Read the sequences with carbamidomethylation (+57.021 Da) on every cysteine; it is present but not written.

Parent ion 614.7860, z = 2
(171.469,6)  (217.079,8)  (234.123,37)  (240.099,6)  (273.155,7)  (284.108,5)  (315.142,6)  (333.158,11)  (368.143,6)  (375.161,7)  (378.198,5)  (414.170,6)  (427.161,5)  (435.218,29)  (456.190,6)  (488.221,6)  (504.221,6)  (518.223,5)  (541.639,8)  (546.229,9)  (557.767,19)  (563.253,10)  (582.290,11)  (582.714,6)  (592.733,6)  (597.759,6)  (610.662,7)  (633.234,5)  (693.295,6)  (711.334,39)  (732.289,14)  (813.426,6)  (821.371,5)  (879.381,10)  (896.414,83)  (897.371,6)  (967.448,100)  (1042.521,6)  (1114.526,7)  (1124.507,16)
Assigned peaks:
* 378.198 = y4
* 435.218 = y5
* 582.290 = y6
* 711.334 = y7
* 896.414 = y9
* 967.448 = y10
* 1114.526 = y11
* 557.767 = y11(2+)
* 333.158 = b3
* 273.155 = y3-H2O
* 821.371 = y8-H2O
* 879.381 = y9-NH3
* 315.142 = b3-H2O
* 234.123 = a2
Peptide call: NFAGQEFGSGSK
How sure: high, 99%
Formula: C53H77N15O19 | Precursor error: +4.4 ppm | Share of listed intensity explained: 67% | Bond coverage: 7 of 11 | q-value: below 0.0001 | Stretches of unproven order: G4-Q5, S9-K12

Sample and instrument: Taxon: Flavobacterium johnsoniae. Recorded for this sample: medium: CYE medium. Proteolysis was carried out with trypsin. Instrument used: timsTOF Pro.